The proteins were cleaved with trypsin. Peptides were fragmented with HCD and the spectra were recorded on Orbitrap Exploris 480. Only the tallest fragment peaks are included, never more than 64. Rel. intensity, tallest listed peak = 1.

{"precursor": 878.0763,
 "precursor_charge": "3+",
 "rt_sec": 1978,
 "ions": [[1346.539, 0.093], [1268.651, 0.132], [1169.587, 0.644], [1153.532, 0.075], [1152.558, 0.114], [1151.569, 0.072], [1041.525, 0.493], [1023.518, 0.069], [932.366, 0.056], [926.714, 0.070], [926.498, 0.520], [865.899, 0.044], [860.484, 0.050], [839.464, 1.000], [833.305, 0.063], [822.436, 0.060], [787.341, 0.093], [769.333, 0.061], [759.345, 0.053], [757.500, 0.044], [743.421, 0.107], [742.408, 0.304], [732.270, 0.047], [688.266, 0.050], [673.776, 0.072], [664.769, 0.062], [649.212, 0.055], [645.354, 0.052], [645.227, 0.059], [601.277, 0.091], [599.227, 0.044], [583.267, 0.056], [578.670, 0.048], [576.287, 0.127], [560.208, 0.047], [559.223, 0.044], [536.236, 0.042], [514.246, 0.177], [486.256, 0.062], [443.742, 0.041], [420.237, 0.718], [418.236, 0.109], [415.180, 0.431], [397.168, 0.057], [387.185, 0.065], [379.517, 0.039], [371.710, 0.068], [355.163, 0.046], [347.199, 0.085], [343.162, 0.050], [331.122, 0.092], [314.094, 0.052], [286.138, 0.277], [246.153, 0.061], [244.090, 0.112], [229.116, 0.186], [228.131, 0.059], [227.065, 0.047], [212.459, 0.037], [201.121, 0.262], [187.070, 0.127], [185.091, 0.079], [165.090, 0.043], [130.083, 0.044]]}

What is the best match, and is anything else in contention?
DLGEVSGESC[Carbamidomethyl]QTTVQDSPPNLATAR (0.99)

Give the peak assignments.
- 246.153: y2
- 347.199: y3
- 418.236: y4
- 645.354: y6
- 742.408: y7
- 371.710: y7^2
- 839.464: y8
- 420.237: y8^2
- 926.498: y9
- 1041.525: y10
- 1169.587: y11
- 1268.651: y12
- 229.116: b2
- 286.138: b3
- 415.180: b4
- 514.246: b5
- 601.277: b6
- 787.341: b8
- 822.436: y8-NH3
- 1023.518: y10-H2O
- 1151.569: y11-H2O
- 1152.558: y11-NH3
- 576.287: y11-H2O^2
- 397.168: b4-H2O
- 583.267: b6-H2O
- 769.333: b8-H2O
- 1346.539: b13-H2O
- 201.121: a2
- 387.185: a4
- 759.345: a8
- 185.091: internal-SP
- 187.070: internal-GE
- 228.131: internal-VQ
- 244.090: internal-QD
- 331.122: internal-QDS

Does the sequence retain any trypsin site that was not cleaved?
There are none.

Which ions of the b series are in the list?
b2, b3, b4, b5, b6 and b8.

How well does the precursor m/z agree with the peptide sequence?
A theoretical m/z of 878.0767 puts the error at -0.4 ppm.